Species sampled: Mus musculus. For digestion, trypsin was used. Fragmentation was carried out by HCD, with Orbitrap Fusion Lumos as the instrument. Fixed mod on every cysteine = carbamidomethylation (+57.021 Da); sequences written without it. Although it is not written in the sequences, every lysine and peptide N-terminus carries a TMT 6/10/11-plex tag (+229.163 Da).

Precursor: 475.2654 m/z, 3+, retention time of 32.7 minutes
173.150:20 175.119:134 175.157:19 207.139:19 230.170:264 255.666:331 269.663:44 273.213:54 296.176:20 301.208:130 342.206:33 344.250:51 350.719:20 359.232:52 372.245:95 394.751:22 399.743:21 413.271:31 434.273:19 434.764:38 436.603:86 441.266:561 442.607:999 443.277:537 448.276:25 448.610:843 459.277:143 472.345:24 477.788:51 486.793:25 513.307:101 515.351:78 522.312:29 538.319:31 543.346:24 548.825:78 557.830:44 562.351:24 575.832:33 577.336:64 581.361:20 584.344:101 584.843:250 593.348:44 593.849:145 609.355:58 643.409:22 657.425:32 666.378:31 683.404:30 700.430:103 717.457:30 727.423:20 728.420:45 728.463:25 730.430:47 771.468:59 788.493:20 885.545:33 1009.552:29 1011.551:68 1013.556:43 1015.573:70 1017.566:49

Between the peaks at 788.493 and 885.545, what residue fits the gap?
Spacing 97.052 -> proline (P), residue mass 97.053.

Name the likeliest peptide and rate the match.
AAS(ph)PAGQKR, confident, 99%

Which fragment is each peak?
y1 = 175.12 | cleaved tag = 230.17 | a1 = 273.21 | b1 = 301.21 | a2 = 344.25 | y4-NH3(2+) = 350.72 | y4(2+) = 359.23 | b2 = 372.25 | y5(2+) = 394.75 | y6-NH3(2+) = 434.76 | b3-H3PO4 = 441.27 | precursor-H3PO4(3+) = 442.61 | y6(2+) = 443.28 | y7-H3PO4(2+) = 477.79 | y8-H3PO4(2+) = 513.31 | y2-NH3 = 515.35 | b4-H3PO4 = 538.32 | int GQK = 543.35 | b5-H3PO4 = 609.36 | y3-NH3 = 643.41 | b6-H3PO4 = 666.38 | y4-NH3 = 700.43 | y4 = 717.46 | y5-NH3 = 771.47 | y5 = 788.49 | y6 = 885.55

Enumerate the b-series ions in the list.
b1 and b2.

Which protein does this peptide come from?
Centromere protein C (Cenpc, P49452), residues 143 to 151 (shared; other genes: 1).

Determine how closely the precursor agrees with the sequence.
The calculated m/z is 475.2656, so the error is -0.4 ppm.

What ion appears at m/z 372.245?
Peak m/z 372.245 -> b2: the first 2 residues (AA), charge 1+.